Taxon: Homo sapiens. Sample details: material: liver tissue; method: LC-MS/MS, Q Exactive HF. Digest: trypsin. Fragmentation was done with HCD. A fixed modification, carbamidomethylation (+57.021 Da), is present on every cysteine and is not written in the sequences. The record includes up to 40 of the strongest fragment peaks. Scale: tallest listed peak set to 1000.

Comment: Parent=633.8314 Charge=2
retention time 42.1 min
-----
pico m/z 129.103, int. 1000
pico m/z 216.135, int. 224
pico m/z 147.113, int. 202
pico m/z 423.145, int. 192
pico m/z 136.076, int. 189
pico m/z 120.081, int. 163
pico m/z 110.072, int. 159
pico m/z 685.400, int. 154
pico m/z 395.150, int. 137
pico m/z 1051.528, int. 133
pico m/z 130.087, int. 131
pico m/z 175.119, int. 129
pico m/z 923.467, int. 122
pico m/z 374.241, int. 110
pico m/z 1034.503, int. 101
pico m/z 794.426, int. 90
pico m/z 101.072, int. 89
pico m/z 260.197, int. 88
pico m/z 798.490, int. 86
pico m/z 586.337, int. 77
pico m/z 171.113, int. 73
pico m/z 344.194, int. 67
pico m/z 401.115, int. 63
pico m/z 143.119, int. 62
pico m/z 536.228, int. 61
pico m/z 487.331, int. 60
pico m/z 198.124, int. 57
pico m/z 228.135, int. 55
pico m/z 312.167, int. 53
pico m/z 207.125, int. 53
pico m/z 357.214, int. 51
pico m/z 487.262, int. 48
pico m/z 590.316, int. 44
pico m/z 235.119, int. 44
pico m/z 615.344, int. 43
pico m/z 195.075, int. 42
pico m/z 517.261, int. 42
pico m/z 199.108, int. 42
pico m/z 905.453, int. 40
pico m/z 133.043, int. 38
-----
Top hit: SKQECFLNLK (prob. 0.99)
Modified residues: only the fixed ones | Calculated mass: 1265.6438 Da | Error: +3.5 ppm | Share of listed intensity explained: 63% | Cleavages seen: 8 of 9 | Organism: Homo sapiens | Neutral mass: 1265.648 Da | Order not shown by the fragments: C5-F6
Fragment assignments: imm Q at 101.07, imm F at 120.08, y1-H2O at 129.10, y1-NH3 at 130.09, imm C(cam) at 133.04, y1 at 147.11, b2-H2O at 198.12, b2-NH3 at 199.11, b2 at 216.14, y2 at 260.20, b3 at 344.19, y3-NH3 at 357.21, y3 at 374.24, y4 at 487.33, y8-H2O^2 at 517.26, y9^2 at 590.32, y6 at 794.43, y7-H2O at 905.45, y7 at 923.47, y8-NH3 at 1034.50, y8 at 1051.53